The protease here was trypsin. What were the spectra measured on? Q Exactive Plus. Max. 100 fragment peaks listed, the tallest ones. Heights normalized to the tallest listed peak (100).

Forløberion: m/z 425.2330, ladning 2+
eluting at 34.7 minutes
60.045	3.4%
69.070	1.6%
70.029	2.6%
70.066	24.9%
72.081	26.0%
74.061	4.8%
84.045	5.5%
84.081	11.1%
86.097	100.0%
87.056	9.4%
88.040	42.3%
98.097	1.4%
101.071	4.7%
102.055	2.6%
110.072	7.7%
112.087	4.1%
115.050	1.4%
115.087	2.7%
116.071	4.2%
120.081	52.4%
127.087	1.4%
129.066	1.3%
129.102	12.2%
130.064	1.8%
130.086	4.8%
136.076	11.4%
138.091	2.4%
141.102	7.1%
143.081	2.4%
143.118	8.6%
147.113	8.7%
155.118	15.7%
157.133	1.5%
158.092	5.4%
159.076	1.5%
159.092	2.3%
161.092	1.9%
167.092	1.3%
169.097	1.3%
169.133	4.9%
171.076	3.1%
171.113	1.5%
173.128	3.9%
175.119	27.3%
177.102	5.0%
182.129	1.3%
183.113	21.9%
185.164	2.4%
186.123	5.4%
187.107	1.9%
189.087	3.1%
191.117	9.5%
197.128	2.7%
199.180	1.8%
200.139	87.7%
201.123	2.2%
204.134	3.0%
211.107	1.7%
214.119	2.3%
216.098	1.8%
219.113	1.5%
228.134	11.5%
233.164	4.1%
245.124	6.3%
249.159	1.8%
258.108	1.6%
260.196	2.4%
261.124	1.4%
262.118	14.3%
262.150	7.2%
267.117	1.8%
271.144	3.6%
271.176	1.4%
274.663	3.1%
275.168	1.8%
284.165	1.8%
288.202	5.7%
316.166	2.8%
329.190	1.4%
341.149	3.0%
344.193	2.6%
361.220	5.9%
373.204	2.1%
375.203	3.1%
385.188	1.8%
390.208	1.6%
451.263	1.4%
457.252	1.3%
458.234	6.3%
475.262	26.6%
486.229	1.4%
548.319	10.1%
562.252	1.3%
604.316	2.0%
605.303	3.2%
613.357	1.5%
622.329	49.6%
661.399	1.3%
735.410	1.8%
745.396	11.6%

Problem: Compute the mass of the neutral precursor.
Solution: That works out to 848.451 Da: (m/z − 1.00728) × 2.

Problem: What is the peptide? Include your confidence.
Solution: NLFNVSR (confidence 0.99)

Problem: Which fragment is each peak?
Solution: {"175.119": "y1", "262.150": "y2", "361.220": "y3", "475.262": "y4", "622.329": "y5", "735.410": "y6", "228.134": "b2", "375.203": "b3", "158.092": "y1-17", "245.124": "y2-17", "344.193": "y3-17", "457.252": "y4-18", "458.234": "y4-17", "604.316": "y5-18", "605.303": "y5-17", "211.107": "b2-17", "87.056": "a1", "200.139": "a2", "169.097": "int. VS-18", "186.123": "int. NV-28", "187.107": "int. VS", "214.119": "int. NV", "262.118": "int. FN", "60.045": "Imm-S", "72.081": "Imm-V", "86.097": "Imm-L/I", "112.087": "Imm-R-17", "120.081": "Imm-F"}

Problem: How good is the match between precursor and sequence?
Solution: With a calculated m/z of 425.2325, the error comes to +1.2 ppm.